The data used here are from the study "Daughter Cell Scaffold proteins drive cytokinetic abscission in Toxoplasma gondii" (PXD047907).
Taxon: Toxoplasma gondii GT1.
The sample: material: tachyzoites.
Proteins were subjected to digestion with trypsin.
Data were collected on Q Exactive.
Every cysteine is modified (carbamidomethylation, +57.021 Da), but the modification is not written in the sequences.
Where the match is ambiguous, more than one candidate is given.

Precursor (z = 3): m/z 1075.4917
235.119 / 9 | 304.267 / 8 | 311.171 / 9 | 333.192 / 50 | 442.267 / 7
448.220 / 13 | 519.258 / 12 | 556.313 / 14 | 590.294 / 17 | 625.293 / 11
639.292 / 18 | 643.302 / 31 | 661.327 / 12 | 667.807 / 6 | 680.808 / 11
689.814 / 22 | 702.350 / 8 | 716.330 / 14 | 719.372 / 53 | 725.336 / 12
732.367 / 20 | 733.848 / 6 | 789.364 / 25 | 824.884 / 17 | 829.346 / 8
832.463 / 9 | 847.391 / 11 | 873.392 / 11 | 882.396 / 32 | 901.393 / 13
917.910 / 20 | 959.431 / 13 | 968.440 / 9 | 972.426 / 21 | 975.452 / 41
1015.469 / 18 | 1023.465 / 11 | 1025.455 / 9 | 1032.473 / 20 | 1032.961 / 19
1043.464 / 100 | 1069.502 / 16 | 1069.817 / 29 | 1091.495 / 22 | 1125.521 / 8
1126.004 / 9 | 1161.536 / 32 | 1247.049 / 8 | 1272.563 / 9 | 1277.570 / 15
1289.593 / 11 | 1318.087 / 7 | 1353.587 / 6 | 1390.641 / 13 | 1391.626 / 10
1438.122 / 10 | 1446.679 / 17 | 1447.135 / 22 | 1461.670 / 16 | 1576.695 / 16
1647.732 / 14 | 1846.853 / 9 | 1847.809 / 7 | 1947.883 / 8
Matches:
1. ERLEDEEAAPHTAQADATQWGADAAAADWK: 99%
Mods: none | Chemical formula: C137H202N40O51 | Calculated mass: 3223.4443 Da | Error: +2.8 ppm | Explained intensity: 79% | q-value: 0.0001 | Protein's organism: Toxoplasma gondii
Ion assignments:
ion	m/z
y2	333.192
y3	448.220
y4	519.258
y5	590.294
y6	661.327
y7	732.367
y8	847.391
y10	975.452
y11	1161.536
y12	1289.593
y13	1390.641
y14	1461.670
y15	1576.695
y16	1647.732
y18	1846.853
y19	1947.883
y21²⁺	1091.495
b5	643.302
b7	901.393
b8	972.426
b9	1043.464
b11	1277.570
b11²⁺	639.292
b12²⁺	689.814
b13²⁺	725.336
b14²⁺	789.364
b15²⁺	824.884
b16²⁺	882.396
b17²⁺	917.910
b18²⁺	968.440
b19²⁺	1032.473
b20²⁺	1125.521
b23²⁺	1247.049
b25²⁺	1318.087
b26²⁺	1353.587
y12-NH3	1272.563
b5-H2O	625.293
b9-H2O	1025.455
b12-H2O²⁺	680.808
b13-H2O²⁺	716.330
b16-H2O²⁺	873.392
b18-H2O²⁺	959.431
b19-H2O²⁺	1023.465
b28-NH3²⁺	1438.122
a9	1015.469
prec-NH3³⁺	1069.817
int PH	235.119